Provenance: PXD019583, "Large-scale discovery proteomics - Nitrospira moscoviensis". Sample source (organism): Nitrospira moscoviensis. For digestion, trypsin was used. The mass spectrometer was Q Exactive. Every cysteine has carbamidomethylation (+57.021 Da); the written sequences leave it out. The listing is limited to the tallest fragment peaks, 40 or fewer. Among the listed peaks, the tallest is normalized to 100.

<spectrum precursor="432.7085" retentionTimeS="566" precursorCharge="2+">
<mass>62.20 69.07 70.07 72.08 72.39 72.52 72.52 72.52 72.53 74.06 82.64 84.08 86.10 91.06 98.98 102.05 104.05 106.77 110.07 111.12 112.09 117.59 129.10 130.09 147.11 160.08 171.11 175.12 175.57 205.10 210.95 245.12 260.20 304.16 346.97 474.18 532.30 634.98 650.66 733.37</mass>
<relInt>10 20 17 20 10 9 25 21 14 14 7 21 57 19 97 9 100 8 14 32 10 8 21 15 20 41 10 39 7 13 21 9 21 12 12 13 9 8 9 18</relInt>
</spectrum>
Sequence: MTNEELK, probability 85%
Mods: none
Elemental formula: C35H61N9O14S
Error: -4.0 ppm
Backbone bonds with an ion: 3 of 6
Neutral mass: 863.402 Da
What each peak is:
  147.11 y1
  260.20 y2
  733.37 y6
  129.10 y1-18
  130.09 y1-17
  205.10 a2
  474.18 internal TNEE
  74.06 imm T
  84.08 imm K-17
  86.10 imm L/I
  102.05 imm E
  104.05 imm M